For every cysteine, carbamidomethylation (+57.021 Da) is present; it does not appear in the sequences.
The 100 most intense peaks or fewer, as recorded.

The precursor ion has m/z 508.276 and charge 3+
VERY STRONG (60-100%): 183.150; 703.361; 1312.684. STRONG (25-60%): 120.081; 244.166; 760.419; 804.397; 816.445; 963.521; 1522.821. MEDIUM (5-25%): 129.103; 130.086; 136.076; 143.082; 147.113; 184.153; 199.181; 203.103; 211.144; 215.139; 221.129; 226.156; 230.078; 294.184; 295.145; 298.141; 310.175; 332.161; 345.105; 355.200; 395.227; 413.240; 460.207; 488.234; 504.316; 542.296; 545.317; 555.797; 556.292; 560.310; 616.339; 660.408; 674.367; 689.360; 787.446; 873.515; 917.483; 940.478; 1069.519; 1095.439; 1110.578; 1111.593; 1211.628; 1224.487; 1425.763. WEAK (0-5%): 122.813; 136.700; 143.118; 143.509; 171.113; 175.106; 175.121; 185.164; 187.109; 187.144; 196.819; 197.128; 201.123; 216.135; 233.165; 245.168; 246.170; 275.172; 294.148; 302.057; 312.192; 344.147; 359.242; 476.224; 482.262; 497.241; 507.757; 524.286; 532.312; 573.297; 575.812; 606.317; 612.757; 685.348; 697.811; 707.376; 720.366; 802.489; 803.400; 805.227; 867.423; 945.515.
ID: PITTFFISKDEPK
Reliability: 0.99
Elemental formula: C72H111N15O21 | Calculated mass: 1521.8079 Da | Bond coverage: 12 of 12 | Source protein: PCNA-associated factor (LOC113508876, A0A7E5X545) | Location: 61-73 | Precursor neutral mass: 1521.806 Da
Fragment annotation: 703.361 = y6, 183.150 = a2, 1312.684 = y11, 244.166 = y2, 816.445 = y7, 963.521 = y8, 120.081 = imm F, 1522.821 = parent, 211.144 = b2, 1425.763 = y12, 129.103 = y1-H2O, 1110.578 = y9, 355.200 = y3-H2O, 555.797 = y9++, 147.113 = y1, 560.310 = b5, 184.153 = a2 isotope, 616.339 = y5, 542.296 = b5-H2O, 215.139 = IT internal, 203.103 = TT internal, 460.207 = SKDE internal, 488.234 = y4, 413.240 = b4, 295.145 = FF internal, 130.086 = y1-NH3, 395.227 = b4-H2O, 294.184 = b3-H2O, 226.156 = y2-H2O, 1211.628 = y10, 689.360 = b6-H2O, 497.241 = TTFF internal, 216.135 = SK internal, 312.192 = b3, 245.168 = y2 isotope, 945.515 = y8-H2O, 187.144 = IT-CO internal, 685.348 = y6-H2O, 707.376 = b6, 532.312 = a5, 606.317 = y10++, 175.106 = TT-CO internal, 187.109 = y3++, 575.812 = b10++, 201.123 = IS internal, 197.128 = IT-H2O internal, 482.262 = y8++

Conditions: Species in the dataset: Spodoptera frugiperda and Trichoplusia ni. Recorded for this sample: strain: High Five; material: cells; extract: tryptic peptides, high pH reversed-phase prefractionated; method: MaxQuant Andromeda peak list, HCD FTMS. The protease here was trypsin. Multiply charged fragments may be listed at their singly charged m/z, since the data were charge-deconvoluted.